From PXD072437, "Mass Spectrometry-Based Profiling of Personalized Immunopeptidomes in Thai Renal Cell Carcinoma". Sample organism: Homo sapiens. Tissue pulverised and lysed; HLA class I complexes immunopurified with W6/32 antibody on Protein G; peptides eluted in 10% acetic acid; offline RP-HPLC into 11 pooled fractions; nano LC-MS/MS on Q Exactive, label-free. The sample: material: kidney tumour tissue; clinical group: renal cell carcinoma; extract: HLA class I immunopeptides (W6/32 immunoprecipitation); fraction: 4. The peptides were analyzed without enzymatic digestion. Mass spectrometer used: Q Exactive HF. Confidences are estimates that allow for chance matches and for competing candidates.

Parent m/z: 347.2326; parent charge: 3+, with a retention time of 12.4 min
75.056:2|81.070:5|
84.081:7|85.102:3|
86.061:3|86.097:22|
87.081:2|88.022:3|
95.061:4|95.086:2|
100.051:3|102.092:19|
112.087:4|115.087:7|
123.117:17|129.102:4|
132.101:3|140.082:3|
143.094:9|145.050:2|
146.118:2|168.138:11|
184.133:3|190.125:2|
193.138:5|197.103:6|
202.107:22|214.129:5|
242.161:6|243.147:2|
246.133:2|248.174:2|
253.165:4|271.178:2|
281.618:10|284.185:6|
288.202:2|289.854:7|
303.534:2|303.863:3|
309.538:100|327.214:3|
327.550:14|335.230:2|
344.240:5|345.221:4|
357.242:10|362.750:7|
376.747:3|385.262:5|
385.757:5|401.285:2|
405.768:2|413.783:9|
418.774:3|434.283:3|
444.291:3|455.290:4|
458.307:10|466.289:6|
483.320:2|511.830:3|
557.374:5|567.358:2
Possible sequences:
1. GRLRVGLRL, almost certain, 99%
Modifications: none; Calculated mass: 1038.6774 Da; Bond coverage: 7 of 8; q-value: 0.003; Source protein: Protein scribble homolog (SCRIB, Q14160); Protein's organism: Homo sapiens
Peak labels: [(132.101, "y1"), (288.202, "y2"), (401.285, "y3"), (458.307, "y4"), (557.374, "y5"), (357.242, "y6++"), (413.783, "y7++"), (214.129, "b2"), (327.214, "b3"), (242.161, "b4++"), (376.747, "b7++"), (271.178, "y2-NH3"), (197.103, "b2-NH3"), (466.289, "b4-NH3"), (86.097, "immonium L/I"), (112.087, "immonium R-NH3")]